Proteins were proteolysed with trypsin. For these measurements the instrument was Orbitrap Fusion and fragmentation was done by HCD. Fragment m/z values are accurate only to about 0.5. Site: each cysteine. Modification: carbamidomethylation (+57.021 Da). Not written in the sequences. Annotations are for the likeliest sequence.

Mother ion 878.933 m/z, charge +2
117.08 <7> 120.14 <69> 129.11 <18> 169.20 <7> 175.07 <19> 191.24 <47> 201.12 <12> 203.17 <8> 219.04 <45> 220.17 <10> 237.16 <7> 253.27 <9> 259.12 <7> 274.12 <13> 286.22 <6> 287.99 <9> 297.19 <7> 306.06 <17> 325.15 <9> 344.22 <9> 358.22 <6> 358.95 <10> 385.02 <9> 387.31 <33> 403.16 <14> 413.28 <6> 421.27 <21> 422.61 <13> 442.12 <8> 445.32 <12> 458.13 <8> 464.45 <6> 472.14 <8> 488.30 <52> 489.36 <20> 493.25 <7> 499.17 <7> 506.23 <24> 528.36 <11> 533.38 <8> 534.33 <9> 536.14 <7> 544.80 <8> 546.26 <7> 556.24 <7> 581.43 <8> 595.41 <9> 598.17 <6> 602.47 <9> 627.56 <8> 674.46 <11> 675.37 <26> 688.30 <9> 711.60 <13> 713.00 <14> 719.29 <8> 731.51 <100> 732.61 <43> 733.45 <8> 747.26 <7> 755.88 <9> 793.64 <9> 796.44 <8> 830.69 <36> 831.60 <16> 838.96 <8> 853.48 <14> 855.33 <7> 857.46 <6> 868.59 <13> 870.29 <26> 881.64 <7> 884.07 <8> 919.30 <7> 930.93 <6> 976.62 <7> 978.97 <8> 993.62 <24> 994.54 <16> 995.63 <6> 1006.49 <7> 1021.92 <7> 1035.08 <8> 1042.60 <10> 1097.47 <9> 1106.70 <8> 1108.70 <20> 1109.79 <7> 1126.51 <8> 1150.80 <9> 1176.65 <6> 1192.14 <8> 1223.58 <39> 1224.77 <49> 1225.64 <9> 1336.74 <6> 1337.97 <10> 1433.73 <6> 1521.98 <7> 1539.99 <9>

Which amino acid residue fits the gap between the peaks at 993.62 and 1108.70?
A difference of 115.08 is observed; it matches aspartate (D), residue mass 115.03.

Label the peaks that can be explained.
175.07 y1, 274.12 y2, 387.31 y3, 488.30 y4, 674.46 y5, 731.51 y6, 830.69 y7, 993.62 y8, 1108.70 y9, 1223.58 y10, 1336.74 y11, 219.04 b2, 306.06 b3, 421.27 b4, 534.33 b5, 976.62 y8-NH3, 1433.73 y12-H2O, 201.12 b2-H2O, 287.99 b3-H2O, 403.16 b4-H2O, 191.24 a2, 506.23 a5, 870.29 prec-H2O++, 489.36 y4 isotope, 732.61 y6 isotope, 831.60 y7 isotope, 994.54 y8 isotope, 1109.79 y9 isotope

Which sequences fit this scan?
FASDIDDYVGWTLVR (confidence 0.99)

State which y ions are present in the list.
y1, y2, y3, y4, y5, y6, y7, y8, y9, y10 and y11.